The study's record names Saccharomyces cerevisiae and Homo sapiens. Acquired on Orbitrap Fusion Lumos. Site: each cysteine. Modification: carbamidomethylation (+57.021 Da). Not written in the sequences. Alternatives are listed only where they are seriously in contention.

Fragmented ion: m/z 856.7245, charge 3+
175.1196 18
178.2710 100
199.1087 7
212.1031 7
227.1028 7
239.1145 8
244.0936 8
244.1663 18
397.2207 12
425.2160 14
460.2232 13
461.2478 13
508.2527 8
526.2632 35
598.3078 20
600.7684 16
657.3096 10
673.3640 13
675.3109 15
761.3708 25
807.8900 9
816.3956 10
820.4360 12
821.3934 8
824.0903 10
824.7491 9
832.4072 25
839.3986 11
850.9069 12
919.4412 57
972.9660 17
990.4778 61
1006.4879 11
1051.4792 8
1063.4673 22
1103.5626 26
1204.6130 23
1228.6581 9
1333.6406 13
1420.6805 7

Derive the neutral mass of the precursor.
The m/z less the proton mass (1.00728), all multiplied by 3, is 2567.152 Da.

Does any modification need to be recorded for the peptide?
The answer is yes: phosphorylation on S8.

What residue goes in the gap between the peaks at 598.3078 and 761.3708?
A residue mass of 163.0633, that of tyrosine (Y), matches the observed gap of 163.0630.

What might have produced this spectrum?
SSLHTPFS(+79.97)PNSETLASAYHANTR 0.98

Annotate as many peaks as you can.
175.1196: y1
461.2478: y4
598.3078: y5
761.3708: y6
832.4072: y7
919.4412: y8
460.2232: y8^2+
990.4778: y9
1103.5626: y10
1204.6130: y11
1420.6805: y13
816.3956: y15^2+
425.2160: b4
526.2632: b5
850.9069: y16-H3PO4^2+
972.9660: y18-H3PO4^2+
1063.4673: y19-H2O^2+
508.2527: b5-H2O
397.2207: a4
199.1087: TP internal
212.1031: PN internal
239.1145: HT internal

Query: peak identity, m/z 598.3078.
What appears at m/z 598.3078 is y5, namely the last 5 residues (HANTR), charge 1+.

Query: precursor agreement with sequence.
Calculated m/z 856.7220 implies an error of +2.9 ppm.